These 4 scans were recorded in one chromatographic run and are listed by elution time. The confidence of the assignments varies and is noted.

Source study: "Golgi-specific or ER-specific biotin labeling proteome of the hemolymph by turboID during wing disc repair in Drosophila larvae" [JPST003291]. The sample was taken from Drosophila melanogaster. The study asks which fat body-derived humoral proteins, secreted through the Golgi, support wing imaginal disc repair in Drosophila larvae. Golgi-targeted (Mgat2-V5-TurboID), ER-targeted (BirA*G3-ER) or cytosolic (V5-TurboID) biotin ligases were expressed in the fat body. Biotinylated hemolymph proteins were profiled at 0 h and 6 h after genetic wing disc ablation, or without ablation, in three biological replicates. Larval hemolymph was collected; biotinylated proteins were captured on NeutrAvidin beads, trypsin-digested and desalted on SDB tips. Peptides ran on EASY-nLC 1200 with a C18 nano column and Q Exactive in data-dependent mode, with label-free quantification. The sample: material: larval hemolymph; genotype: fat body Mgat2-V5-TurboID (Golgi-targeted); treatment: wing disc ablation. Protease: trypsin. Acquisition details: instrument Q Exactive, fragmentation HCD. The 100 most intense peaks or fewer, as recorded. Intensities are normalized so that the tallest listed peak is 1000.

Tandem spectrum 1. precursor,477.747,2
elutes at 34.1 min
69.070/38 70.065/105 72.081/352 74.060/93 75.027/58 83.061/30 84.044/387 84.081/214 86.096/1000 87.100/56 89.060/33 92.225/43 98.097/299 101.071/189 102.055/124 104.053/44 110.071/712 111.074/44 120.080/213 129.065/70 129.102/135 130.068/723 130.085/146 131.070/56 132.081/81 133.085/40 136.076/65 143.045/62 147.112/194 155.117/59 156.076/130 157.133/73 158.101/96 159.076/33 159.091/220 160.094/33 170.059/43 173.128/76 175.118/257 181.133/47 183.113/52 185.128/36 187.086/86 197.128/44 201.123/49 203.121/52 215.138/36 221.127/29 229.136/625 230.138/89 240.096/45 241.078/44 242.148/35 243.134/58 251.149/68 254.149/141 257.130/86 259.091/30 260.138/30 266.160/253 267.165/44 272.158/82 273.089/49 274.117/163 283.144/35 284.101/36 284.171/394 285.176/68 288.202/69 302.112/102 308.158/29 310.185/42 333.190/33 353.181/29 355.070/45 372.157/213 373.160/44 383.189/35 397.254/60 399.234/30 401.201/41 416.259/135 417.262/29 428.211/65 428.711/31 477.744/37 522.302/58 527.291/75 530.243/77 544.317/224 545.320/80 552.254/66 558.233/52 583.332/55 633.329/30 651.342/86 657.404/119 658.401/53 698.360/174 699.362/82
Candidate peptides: unassigned

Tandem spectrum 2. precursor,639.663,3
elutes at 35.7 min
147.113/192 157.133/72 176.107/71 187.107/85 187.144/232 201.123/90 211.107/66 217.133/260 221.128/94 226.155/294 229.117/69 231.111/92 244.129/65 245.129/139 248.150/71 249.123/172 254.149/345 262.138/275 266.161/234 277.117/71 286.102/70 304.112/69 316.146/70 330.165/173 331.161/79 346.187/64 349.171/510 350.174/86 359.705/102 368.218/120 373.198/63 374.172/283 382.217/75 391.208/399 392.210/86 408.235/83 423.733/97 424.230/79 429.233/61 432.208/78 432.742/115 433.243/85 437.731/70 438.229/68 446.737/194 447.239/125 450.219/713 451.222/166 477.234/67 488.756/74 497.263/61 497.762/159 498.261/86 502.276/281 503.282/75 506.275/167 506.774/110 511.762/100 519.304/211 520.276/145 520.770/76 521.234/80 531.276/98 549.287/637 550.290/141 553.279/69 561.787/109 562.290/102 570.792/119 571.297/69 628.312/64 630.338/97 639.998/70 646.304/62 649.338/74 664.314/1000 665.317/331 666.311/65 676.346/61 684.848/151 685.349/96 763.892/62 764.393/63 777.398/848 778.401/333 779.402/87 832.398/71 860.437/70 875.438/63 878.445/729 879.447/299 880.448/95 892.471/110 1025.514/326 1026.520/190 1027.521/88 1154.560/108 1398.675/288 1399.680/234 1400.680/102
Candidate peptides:
#1 (+26.02)-LNHKPFEFTLDVTSDK - good, 90%
Modifications: an acetaldehyde adduct on the N-terminus; Protein's organism: Drosophila melanogaster; Order not shown by the fragments: L1-N2, P5-F6
Identified fragments:
  664.314 y6
  777.398 y7
  878.445 y8
  450.219 y4
  549.287 y5
  349.171 y3
  391.208 b3
  254.149 b2
  778.401 y7 M+1
  665.317 y6 M+1
  1025.514 y9
  879.447 y8 M+1
  226.155 a2
  1398.675 y12
  374.172 int(PFE)
  502.276 b4-NH3
  262.138 y2
  217.133 int(PF-CO)
  266.161 int(HK)
  1399.680 y12 M+1
  519.304 b4
  446.737 b7^2+
  147.113 y1
  1026.520 y9 M+1
  330.165 int(TLD)
  249.123 int(FT)
  451.222 y4 M+1
  684.848 b11^2+
  520.276 b8^2+
  550.290 y5 M+1
  245.129 int(PF)
  447.239 b7^2+ M+1
  570.792 b9^2+
  892.471 b7
  561.787 b9-H2O^2+
  1154.560 y10
  562.290 b9-H2O^2+ M+1
  1400.680 y12 M+2
  511.762 b8-NH3^2+
  531.276 y5-H2O
  685.349 b11^2+ M+1
  880.448 y8 M+2
  221.128 int(FT-CO)
  231.111 int(FT-H2O)
  201.123 int(VT)
  1027.521 y9 M+2
  779.402 y7 M+2
  350.174 y3 M+1
  392.210 b3 M+1
  331.161 y3-H2O
  432.208 y4-H2O
  382.217 b6^2+
  503.282 b4-NH3 M+1
  277.117 int(FE)
  286.102 int(TSD-H2O)
  437.731 b7-H2O^2+
  860.437 y8-H2O
  229.117 int(LD)
  304.112 int(TSD)
  571.297 b9^2+ M+1
  438.229 b7-H2O^2+ M+1
  477.234 int(FTLD)
  244.129 y2-H2O
  875.438 b7-NH3
  764.393 y13^2+ M+1
  373.198 b3-H2O
  646.304 y6-H2O
  763.892 y13^2+
  429.233 int(TLDV)

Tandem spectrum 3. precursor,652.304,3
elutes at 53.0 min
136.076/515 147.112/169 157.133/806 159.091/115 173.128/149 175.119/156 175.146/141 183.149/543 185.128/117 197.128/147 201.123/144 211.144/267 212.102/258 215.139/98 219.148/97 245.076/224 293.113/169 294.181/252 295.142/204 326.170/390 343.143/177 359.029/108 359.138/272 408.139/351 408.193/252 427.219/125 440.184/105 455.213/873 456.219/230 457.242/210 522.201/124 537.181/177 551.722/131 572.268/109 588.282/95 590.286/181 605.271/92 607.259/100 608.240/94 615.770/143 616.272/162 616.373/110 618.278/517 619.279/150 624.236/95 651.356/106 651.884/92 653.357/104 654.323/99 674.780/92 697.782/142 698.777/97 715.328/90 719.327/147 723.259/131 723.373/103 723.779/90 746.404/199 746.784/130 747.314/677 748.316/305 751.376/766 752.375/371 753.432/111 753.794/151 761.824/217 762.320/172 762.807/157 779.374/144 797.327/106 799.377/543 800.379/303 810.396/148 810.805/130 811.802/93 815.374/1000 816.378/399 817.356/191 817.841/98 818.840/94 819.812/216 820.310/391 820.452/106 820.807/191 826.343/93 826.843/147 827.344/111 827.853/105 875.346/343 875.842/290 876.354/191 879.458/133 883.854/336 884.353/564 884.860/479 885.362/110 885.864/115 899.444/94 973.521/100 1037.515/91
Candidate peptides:
#1 (+26.02)-AIDEYEFFVPNM(+15.99)YFK - good, 90%
Modifications: an acetaldehyde adduct on the N-terminus and oxidation on M12; Protein's organism: Drosophila melanogaster; Order not shown by the fragments: A1-I2, F7-V9, P10-M12
Identified fragments:
  815.374 y6
  455.213 b4
  751.376 y6-CH4SO
  747.314 b6
  183.149 a2
  618.278 b5
  136.076 imm. Y
  816.378 y6 M+1
  326.170 b3
  752.375 y6-CH4SO M+1
  408.139 int(DEY)
  748.316 b6 M+1
  359.138 int(PNM(+15.99))
  211.144 b2
  408.193 y6^2+
  294.181 y2
  456.219 b4 M+1
  457.242 y3
  537.181 int(DEYE)
  147.112 y1
  619.279 b5 M+1
  719.327 a6
  427.219 a4
  522.201 int(PNM(+15.99)Y)
  440.184 int(YEF)
  654.323 y5-CH4SO

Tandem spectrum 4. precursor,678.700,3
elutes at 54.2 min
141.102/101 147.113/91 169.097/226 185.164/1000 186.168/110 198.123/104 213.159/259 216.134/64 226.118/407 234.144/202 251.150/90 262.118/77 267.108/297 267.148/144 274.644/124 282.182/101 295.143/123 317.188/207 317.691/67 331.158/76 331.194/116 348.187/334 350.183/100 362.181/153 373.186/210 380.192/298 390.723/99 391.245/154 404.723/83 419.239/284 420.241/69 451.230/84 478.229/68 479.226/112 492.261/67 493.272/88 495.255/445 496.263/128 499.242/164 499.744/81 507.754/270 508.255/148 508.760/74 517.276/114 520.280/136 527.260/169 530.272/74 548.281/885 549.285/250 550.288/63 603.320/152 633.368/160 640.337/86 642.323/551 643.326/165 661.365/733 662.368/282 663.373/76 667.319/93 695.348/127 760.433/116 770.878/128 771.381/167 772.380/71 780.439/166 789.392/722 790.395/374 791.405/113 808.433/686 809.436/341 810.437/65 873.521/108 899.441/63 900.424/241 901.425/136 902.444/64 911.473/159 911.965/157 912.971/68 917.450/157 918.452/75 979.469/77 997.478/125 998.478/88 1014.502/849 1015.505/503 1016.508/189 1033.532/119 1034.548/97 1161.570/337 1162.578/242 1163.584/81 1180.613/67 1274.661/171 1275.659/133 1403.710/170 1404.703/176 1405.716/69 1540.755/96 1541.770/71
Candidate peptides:
#1 VLPAIHEIFPQFFFNSK - firm, 99%
Modifications: none; Chemical formula: C101H144N22O23; Protein's organism: Drosophila melanogaster; Order not shown by the fragments: V1-L2, P3-I5, H6-E7
Identified fragments:
  185.164 a2
  548.281 int(PAIHE)
  1014.502 y8
  661.365 int(PAIHEI)
  789.392 y6
  642.323 y5
  1015.505 y8 M+1
  495.255 y4
  226.118 int(PQ)
  790.395 y6 M+1
  1161.570 y9
  348.187 y3
  380.192 int(IHE)
  267.108 int(HE)
  419.239 int(PAIH)
  662.368 int(PAIHEI) M+1
  507.754 y8^2+
  213.159 b2
  549.285 int(PAIHE) M+1
  1162.578 y9 M+1
  900.424 y7-NH3
  169.097 int(PA)
  373.186 int(FPQ)
  234.144 y2
  1016.508 y8 M+2
  1274.661 y10
  527.260 int(HEIF)
  771.381 y6-H2O
  643.326 y5 M+1
  499.242 y8-NH3^2+
  911.473 y15^2+
  917.450 y7
  362.181 int(IHE-H2O)
  508.255 y8^2+ M+1
  267.148 int(FF-CO)
  901.425 y7-NH3 M+1
  1275.659 y10 M+1
  496.263 y4 M+1
  770.878 y12^2+
  997.478 y8-NH3
  295.143 int(FF)
  760.433 b7
  791.405 y6 M+2
  186.168 a2 M+1
  873.521 b8
  198.123 int(PQ-CO)
  282.182 int(LPA)
  141.102 int(PA-CO)
  1540.755 y12
  667.319 int(PQFFF)
  147.113 y1
  251.150 int(IH)
  493.272 int(IHEI)
  998.478 y8-NH3 M+1
  451.230 int(AIHE)
  499.744 y8-NH3^2+ M+1
  1163.584 y9 M+2
  262.118 int(FN)
  331.158 y3-NH3
  663.373 int(PAIHEI) M+2
  918.452 y7 M+1
  508.760 y8^2+ M+2
  1541.770 y12 M+1
  772.380 y6-H2O M+1
  420.241 int(PAIH) M+1
  478.229 y4-NH3
  216.134 y2-H2O
  899.441 y7-H2O
  550.288 int(PAIHE) M+2